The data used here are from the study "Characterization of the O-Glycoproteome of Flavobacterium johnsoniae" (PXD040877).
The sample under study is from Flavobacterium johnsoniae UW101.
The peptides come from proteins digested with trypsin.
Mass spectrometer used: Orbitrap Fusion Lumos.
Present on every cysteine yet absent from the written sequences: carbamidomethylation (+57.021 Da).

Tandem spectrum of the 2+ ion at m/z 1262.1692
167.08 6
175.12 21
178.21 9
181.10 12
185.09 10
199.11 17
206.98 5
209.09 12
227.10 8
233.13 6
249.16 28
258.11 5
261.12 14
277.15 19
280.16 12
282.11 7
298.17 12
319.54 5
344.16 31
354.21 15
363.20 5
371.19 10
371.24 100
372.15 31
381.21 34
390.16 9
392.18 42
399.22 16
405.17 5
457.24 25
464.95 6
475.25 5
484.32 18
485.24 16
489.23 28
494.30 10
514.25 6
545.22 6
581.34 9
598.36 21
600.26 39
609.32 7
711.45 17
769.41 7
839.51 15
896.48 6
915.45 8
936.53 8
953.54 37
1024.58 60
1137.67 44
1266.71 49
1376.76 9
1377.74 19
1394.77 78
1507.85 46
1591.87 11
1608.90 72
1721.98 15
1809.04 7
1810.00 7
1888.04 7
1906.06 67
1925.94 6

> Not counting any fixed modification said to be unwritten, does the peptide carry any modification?
None.

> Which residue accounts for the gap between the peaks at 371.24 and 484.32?
For a gap of 113.08, the match is leucine or isoleucine (L/I), with residue mass 113.08.

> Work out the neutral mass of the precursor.
Result 2522.324 Da; calc: (m/z − 1.00728) × 2.

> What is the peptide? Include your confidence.
EPYLDPSLTIQELANQINIPVR (very strong, 99%)

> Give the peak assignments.
167.08: internal PS-H2O
175.12: y1
185.09: internal PS
199.11: a2
209.09: b2-H2O
227.10: b2
233.13: internal PY-CO
249.16: internal YL-CO
258.11: internal QE
261.12: internal PY
277.15: internal YL
280.16: internal PSL-H2O
298.17: internal PSL
354.21: y3-NH3
371.19: internal IQE
371.24: y3
372.15: b3-H2O
390.16: b3
392.18: internal YLD
399.22: internal PSLT
484.32: y4
485.24: b4-H2O
489.23: internal PYLD
581.34: y5-NH3
598.36: y5
600.26: b5-H2O
711.45: y6
839.51: y7
915.45: b8
936.53: y8-NH3
953.54: y8
1024.58: y9
1137.67: y10
1266.71: y11
1376.76: y12-H2O
1377.74: y12-NH3
1394.77: y12
1507.85: y13
1591.87: y14-NH3
1608.90: y14
1721.98: y15
1888.04: y17-H2O
1906.06: y17

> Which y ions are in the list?
y1, y3, y4, y5, y6, y7, y8, y9, y10, y11, y12, y13, y14, y15 and y17.

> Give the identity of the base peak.
The signal at m/z 371.24 corresponds to y3, namely the last 3 residues (PVR), charge 1+.